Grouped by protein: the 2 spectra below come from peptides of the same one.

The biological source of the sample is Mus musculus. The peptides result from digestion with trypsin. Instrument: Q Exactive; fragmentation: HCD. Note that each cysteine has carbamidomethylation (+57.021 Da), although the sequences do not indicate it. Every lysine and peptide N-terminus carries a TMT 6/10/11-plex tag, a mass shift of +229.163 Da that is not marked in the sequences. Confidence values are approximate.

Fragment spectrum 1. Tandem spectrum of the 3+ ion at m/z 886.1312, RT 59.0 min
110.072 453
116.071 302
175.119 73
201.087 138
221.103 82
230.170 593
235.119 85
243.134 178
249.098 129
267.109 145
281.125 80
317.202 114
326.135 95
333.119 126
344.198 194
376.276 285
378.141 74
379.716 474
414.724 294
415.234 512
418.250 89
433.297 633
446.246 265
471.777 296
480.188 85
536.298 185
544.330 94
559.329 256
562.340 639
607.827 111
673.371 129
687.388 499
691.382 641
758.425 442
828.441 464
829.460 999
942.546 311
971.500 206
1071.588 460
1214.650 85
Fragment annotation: 376.276 -> y1+ +K; 433.297 -> y2+ +G; 562.340 -> y3+ +E; 691.382 -> y4+ +E; 828.441 -> y5+ +H; 414.724 -> y5++; 971.500 -> y6+ +E(+14.02); 317.202 -> b1+ +S; 446.246 -> b2+ +E; 559.329 -> b3+ +L; 687.388 -> b4+ +Q; 758.425 -> b5+ +A; 829.460 -> b6+ +A; 942.546 -> b7+ +L; 1071.588 -> b8+ +E; 1214.650 -> b9+ +E(+14.02); 544.330 -> y3-H2O+; 673.371 -> y4-H2O+; 418.250 -> a2+; 201.087 -> int. AE; 243.134 -> int. EL; 249.098 -> int. HE-H2O; 267.109 -> int. HE; 281.125 -> int. E(+14.02)H; 110.072 -> Imm-H; 230.170 -> cleaved tag
Best hit: SELQAALEE(+14.02)AEASLE(+14.02)HEEGK
Chance of being right: 0.85
Alternative assignments: anything else (prob. 0.15)

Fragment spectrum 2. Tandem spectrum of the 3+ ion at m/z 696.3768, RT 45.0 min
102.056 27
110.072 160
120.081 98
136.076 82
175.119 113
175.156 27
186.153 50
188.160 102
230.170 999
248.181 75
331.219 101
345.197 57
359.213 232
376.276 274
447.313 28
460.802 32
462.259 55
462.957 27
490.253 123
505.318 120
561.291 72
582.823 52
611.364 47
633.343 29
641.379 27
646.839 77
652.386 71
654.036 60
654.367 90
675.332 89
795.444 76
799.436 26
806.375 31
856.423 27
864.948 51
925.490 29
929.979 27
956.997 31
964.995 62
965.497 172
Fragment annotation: 376.276 -> y1+ +K; 505.318 -> y2+ +E; 652.386 -> y3+ +F; 795.444 -> y4+ +E(+14.02); 641.379 -> y6++ +KE; 799.436 -> y9++ +ANM; 864.948 -> y10++ +M; 359.213 -> b1+ +E; 490.253 -> b2+ +M; 561.291 -> b3+ +A; 675.332 -> b4+ +N; 806.375 -> b5+ +M; 646.839 -> b7++ +KE; 856.423 -> b10++ +E(+14.02)FE; 331.219 -> a1+; 462.259 -> a2+; 102.056 -> Imm-E; 120.081 -> Imm-F; 230.170 -> cleaved tag
Best hit: EMANMKEE(+14.02)FEK
Chance of being right: 0.90
Alternative assignments: none close

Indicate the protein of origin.
Myosin-1 (Myh1, Q5SX40).